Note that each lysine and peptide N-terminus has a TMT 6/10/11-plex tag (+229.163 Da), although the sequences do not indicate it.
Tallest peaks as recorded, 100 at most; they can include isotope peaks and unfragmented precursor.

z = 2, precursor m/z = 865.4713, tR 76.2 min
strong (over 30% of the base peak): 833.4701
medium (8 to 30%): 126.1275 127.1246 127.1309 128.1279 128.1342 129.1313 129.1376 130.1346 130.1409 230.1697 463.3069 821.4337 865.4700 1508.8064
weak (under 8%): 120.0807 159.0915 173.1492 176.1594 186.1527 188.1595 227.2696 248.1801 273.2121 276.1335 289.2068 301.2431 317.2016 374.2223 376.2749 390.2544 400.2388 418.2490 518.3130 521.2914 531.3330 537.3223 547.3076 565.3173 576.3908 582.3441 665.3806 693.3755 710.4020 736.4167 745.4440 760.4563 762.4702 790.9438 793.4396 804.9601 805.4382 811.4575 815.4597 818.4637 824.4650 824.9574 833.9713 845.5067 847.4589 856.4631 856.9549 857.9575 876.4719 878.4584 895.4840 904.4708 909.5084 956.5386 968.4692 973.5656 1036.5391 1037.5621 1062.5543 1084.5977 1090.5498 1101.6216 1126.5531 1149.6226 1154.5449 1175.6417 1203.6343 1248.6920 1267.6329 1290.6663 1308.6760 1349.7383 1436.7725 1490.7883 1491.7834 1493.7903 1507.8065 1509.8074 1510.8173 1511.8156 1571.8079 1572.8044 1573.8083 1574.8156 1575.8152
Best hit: STFQQM(ox)WISK
Confidence: confident, 99%
Mods: oxidation on M6; Calculated monoisotopic mass: 1728.9275 Da; Bond coverage: 9 of 9; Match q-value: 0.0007; Precursor neutral mass: 1728.928 Da; Peptide ends: one end was not made by the enzyme
Fragment ions:
ion	m/z
y1+ +K	376.2749
y2+ +S	463.3069
y3+ +I	576.3908
y4+ +W	762.4702
y5+ +M(ox)	909.5084
y6+ +Q	1037.5621
b1+ +S	317.2016
b2+ +T	418.2490
b3+ +F	565.3173
b4+ +Q	693.3755
b5+ +Q	821.4337
b6+ +M(ox)	968.4692
b7+ +W	1154.5449
b8+ +I	1267.6329
y4-NH3+	745.4440
y5-CH4SO+	845.5067
y6-CH4SO+	973.5656
y7-CH4SO+	1101.6216
y8-CH4SO+	1248.6920
y9-CH4SO+	1349.7383
b2-H2O+	400.2388
b3-H2O+	547.3076
b6-CH4SO+	904.4708
b7-CH4SO+	1090.5498
b8-CH4SO+	1203.6343
b9-CH4SO+	1290.6663
a1+	289.2068
a2+	390.2544
a3+	537.3223
a4+	665.3806
a5+	793.4396
a7+	1126.5531
precursor-CH4SO++	833.4701
precursor-H2O++	856.4631
precursor++	865.4700
imm(F)	120.0807
imm(W)	159.0915
intact tag	230.1697
tag reporter	126.1275
tag reporter	127.1246
tag reporter	127.1309
tag reporter	128.1279
tag reporter	128.1342
tag reporter	129.1313
tag reporter	129.1376
tag reporter	130.1346
tag reporter	130.1409
precursor-CH4SO++ isotope	833.9713

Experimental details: Source species: Homo sapiens. Sample details: strain: SK-MEL-28; material: melanoma cells. The proteins had been digested by trypsin. Fragmentation was carried out by HCD, with Orbitrap Exploris 480 as the instrument.